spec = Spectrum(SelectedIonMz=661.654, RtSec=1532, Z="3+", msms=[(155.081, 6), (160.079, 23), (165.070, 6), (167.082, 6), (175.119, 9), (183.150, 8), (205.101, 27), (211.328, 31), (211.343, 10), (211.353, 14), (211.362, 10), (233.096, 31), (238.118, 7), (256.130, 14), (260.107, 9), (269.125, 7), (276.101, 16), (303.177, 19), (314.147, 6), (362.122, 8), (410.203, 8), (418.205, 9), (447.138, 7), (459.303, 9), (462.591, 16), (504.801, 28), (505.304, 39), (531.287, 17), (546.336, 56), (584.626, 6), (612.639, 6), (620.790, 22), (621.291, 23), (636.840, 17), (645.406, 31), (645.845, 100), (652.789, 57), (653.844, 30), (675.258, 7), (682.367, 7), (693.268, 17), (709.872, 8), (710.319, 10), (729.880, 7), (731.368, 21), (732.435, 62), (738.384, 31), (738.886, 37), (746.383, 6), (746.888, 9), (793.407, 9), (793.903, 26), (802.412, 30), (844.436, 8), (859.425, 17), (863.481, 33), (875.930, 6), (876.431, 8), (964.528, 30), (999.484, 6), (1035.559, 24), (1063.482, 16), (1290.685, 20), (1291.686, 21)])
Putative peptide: MTM(+15.99)QGGAPGTATMSVSGVRK - confident
PTMs: oxidation on M3
Bond coverage: 12 of 19
Protein match: Membrane protein (H16_A0993, Q0KCY5)
Organism: Cupriavidus necator
Measured neutral mass: 1981.940 Da
Order taken from the database: M1-T2, G6-A7, P8-T10, G17-K20
Ion assignments:
y4: 459.303
y5: 546.336
y6: 645.406
y7: 732.435
y8: 863.481
y9: 964.528
y10: 1035.559
y13: 1290.685
y13^2: 645.845
y15^2: 709.872
y16^2: 738.384
y17^2: 802.412
y18^2: 875.930
b2: 233.096
b7: 693.268
y13-H2O^2: 636.840
y17-H2O^2: 793.407
y17-NH3^2: 793.903
b3-H2O: 362.122
b7-H2O: 675.258
a2: 205.101
int(PG): 155.081
int(PGT-H2O): 238.118
int(PGT): 256.130
int(M(+15.99)Q): 276.101
int(QGGA): 314.147
y16^2 isotope: 738.886
y18^2 isotope: 876.431
y13 isotope: 1291.686

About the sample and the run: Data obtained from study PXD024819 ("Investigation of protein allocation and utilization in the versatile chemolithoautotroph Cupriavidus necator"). organism=Cupriavidus necator H16. The sample: strain: H16 (DSM 428); genome: GCA_000009285.2; material: whole cells; setting: chemostat steady state; medium: minimal medium, ammonium limitation (fructose carbon source); dilution rate: 0.20 per hour. The sample was digested using trypsin. Fragment spectra were generated by HCD and measured on Q Exactive HF.